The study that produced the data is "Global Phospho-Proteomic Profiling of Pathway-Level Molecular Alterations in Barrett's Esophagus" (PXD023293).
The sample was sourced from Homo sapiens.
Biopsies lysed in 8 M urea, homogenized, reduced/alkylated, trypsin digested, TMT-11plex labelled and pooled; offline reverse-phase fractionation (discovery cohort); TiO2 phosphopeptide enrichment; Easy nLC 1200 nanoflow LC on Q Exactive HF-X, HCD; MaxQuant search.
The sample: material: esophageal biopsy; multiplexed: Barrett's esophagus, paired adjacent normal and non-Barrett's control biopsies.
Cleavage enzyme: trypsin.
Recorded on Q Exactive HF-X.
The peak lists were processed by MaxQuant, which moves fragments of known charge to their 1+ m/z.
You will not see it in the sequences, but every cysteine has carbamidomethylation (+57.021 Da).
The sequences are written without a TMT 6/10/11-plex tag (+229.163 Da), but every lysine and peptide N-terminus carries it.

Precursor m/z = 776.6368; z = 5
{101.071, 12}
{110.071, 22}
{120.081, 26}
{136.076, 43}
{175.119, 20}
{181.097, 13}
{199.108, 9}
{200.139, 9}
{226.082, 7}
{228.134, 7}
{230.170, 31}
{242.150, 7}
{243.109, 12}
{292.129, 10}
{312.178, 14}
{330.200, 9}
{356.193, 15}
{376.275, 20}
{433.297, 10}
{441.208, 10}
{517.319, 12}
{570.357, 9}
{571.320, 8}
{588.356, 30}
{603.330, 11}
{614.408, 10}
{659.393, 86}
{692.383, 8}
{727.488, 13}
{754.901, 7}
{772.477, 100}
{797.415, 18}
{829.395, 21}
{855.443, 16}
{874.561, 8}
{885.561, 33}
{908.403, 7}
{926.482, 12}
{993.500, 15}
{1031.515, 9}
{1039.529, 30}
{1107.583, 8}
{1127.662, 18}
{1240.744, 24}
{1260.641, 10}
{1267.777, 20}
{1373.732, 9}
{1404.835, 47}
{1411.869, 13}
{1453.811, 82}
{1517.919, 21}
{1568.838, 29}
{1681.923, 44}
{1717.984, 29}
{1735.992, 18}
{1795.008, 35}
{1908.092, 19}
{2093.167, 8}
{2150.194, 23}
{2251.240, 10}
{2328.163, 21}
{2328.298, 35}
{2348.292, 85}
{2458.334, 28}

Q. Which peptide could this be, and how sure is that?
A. STVAALLQNLYQPTGGQLLLDGKPLPQYEHR (almost certain, 99%)

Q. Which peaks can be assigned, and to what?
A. b6 (772.477), b5 (659.393), y19 (2348.292), y10 (1453.811), y12 (1681.923), imm(Y) (136.076), y13 (1795.008), b7 (885.561), cleaved tag (230.170), y8 (1039.529), b4 (588.356), y11 (1568.838), y20-H2O (2458.334), b10 (1240.744), y17 (2150.194), imm(H) (110.071), y6 (829.395), y1 (175.119), y14 (1908.092), b9 (1127.662), internal LQN (356.193), y2 (312.178), internal PT-H2O (181.097), internal QN (243.109), imm(Q) (101.071), b3 (517.319), y18 (2251.240), internal YQ (292.129), internal PTGGQ (441.208), internal NL-CO (200.139), internal PT (199.108), y16 (2093.167), internal NL (228.134), internal LQ (242.150)